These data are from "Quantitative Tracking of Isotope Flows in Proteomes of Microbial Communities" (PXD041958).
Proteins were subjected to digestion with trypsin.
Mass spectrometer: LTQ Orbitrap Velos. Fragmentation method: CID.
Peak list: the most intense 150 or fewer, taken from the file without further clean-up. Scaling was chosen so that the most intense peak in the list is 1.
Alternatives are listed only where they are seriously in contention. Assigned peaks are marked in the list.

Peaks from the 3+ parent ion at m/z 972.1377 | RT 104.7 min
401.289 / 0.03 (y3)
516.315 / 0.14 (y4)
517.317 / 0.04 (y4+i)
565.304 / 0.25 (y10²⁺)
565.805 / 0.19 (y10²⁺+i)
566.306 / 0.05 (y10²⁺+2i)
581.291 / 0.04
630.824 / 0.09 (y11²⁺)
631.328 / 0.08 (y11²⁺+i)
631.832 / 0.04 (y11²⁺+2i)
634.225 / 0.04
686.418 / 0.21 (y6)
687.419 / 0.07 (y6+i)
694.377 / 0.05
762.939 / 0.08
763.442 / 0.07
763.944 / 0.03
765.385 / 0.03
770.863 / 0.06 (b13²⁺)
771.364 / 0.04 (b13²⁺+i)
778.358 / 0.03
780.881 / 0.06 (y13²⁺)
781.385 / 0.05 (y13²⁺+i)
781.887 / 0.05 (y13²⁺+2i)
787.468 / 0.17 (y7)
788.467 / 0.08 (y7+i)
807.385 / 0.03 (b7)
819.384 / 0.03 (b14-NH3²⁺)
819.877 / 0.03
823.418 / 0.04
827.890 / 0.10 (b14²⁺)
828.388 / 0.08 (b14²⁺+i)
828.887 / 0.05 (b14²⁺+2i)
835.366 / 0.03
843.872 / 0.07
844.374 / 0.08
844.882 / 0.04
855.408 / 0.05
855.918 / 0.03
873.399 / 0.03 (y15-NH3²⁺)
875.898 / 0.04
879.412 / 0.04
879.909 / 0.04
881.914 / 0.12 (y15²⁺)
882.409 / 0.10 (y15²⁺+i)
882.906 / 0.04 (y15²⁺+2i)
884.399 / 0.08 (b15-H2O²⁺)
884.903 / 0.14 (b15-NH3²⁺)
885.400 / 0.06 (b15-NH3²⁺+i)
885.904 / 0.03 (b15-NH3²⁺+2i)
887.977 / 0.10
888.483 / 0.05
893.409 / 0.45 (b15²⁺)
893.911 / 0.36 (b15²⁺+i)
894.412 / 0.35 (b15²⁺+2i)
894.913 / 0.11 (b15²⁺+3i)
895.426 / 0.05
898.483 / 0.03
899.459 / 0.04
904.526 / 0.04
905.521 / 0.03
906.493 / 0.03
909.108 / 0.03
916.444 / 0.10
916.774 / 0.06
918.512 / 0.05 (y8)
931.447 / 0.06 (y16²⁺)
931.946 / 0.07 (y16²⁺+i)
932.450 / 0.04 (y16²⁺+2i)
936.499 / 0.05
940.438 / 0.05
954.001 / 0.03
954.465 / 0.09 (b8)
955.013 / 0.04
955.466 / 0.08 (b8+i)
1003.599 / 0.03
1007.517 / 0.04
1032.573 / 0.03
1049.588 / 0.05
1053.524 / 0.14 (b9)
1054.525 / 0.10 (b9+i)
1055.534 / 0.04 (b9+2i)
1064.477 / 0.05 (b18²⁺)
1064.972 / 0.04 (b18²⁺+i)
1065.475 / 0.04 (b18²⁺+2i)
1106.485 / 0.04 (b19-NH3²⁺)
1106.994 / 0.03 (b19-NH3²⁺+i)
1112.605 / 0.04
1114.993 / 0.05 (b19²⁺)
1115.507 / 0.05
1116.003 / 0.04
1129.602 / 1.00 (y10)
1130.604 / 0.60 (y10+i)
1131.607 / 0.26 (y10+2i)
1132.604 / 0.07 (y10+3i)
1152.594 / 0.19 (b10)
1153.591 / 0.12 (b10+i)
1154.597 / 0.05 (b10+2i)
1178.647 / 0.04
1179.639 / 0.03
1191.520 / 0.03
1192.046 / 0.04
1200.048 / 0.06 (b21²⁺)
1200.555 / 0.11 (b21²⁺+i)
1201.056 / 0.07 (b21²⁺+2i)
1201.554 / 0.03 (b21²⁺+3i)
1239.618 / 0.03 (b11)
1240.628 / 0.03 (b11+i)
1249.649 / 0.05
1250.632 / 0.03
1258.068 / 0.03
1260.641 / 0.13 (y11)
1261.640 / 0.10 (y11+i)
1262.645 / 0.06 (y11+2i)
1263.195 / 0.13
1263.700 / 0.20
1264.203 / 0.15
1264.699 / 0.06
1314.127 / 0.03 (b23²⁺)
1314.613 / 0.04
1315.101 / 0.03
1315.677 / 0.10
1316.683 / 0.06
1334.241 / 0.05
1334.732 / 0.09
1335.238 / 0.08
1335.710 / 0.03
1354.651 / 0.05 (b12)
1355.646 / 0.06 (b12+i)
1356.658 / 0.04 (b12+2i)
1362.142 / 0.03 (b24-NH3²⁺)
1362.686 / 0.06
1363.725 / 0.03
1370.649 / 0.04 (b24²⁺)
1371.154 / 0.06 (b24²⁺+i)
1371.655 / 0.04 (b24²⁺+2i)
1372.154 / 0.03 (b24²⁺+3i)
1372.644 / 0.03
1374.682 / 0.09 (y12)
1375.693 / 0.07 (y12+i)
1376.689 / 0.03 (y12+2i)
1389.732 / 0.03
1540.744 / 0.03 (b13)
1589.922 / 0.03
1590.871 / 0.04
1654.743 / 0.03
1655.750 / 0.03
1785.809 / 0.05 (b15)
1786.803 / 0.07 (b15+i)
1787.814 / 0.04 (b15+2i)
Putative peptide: LSSEKFDFVVSDWNMPNMTGIDLLR, probability 99%
PTMs: none
Elemental formula: C130H200N32O40S2
Theoretical neutral mass: 2913.4041 Da
Precursor error: -4.4 ppm
Intensity explained: 71%
Bond coverage: 16 of 24
Order not shown by the fragments: L1-D7, P16-N17, G20-I21